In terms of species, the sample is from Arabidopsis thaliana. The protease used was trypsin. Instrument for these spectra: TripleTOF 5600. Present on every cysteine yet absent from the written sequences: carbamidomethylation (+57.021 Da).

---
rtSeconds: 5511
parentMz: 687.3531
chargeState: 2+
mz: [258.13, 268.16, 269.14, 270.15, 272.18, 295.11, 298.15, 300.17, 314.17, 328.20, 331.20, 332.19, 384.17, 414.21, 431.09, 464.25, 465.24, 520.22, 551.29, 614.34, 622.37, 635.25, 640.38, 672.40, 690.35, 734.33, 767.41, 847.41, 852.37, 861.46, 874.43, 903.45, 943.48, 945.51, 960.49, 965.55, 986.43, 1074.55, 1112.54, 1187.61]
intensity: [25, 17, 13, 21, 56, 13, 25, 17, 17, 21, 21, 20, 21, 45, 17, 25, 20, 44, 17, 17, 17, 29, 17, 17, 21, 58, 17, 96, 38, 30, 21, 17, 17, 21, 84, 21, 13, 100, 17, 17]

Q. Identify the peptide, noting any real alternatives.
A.
#1 WINLLVDQGCR [confident]

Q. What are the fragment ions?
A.
272.18  a(2)
300.17  b(2)
414.21  b(3)
520.22  y(4)
622.37  b(5)-H2O
635.25  y(5)
640.38  b(5)
734.33  y(6)
847.41  y(7)
943.48  y(8)-NH3
960.49  y(8)
1074.55  y(9)
1187.61  y(10)

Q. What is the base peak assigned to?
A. What appears at m/z 1074.55 is y(9), namely the last 9 residues (NLLVDQGCR), charge 1+.

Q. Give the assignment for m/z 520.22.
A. The signal at m/z 520.22 corresponds to y(4), namely the last 4 residues (QGCR), charge 1+.

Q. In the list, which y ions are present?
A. y4, y5, y6, y7, y8, y9 and y10.